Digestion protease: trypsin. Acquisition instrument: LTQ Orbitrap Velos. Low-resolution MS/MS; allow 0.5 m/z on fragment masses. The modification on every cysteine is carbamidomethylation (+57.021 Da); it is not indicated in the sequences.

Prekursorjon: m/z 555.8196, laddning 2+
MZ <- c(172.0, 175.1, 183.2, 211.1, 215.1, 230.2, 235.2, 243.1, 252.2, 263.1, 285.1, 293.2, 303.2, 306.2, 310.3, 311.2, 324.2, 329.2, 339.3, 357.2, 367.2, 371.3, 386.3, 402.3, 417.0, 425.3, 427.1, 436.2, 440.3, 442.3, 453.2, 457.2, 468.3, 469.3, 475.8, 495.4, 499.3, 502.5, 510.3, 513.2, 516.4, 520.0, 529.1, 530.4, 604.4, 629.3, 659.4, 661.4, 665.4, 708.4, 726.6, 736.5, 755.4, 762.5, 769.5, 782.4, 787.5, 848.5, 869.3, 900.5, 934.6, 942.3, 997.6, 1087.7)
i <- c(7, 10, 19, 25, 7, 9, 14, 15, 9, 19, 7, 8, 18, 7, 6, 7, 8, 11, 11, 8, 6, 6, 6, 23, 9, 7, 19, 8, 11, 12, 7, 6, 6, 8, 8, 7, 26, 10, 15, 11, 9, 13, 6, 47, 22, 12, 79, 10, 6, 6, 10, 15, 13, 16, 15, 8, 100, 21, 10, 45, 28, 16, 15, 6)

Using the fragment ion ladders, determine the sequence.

The precursor ion (m/z 555.8196, charge 2+) has a neutral mass of 1109.625 Da.

y ladder, read from the C-terminal end, beginning with water plus a proton (19.018):
y1 175.1: +156.1 = R
y2 303.2: +128.1 = K/Q
y3 402.3: +99.1 = V
y4 530.4: +128.1 = K/Q
y5 659.4: +129.0 = E
y6 787.5: +128.1 = K/Q
y7 900.5: +113.0 = L/I
y8 997.6: +97.1 = P
Last y ion to MH+: 113.0 = L/I

Reading the b ions from the N-terminus, with a proton (1.007) as the start:
b2 211.1: +210.1 = a gap, perhaps L/I + P
b3 324.2: +113.1 = L/I

The matched peptide is LPLQEQVQR, calculated mass 1109.619 Da. The masses do not tell L from I or K from Q, so that choice is not read from the ladders.

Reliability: 0.99
Interpreted peaks:
175.1: y1
183.2: a2
211.1: b2
285.1: y2-H2O
303.2: y2
306.2: b3-H2O
324.2: b3
402.3: y3
499.3: y8 2+
530.4: y4
659.4: y5
769.5: y6-H2O
787.5: y6
900.5: y7
997.6: y8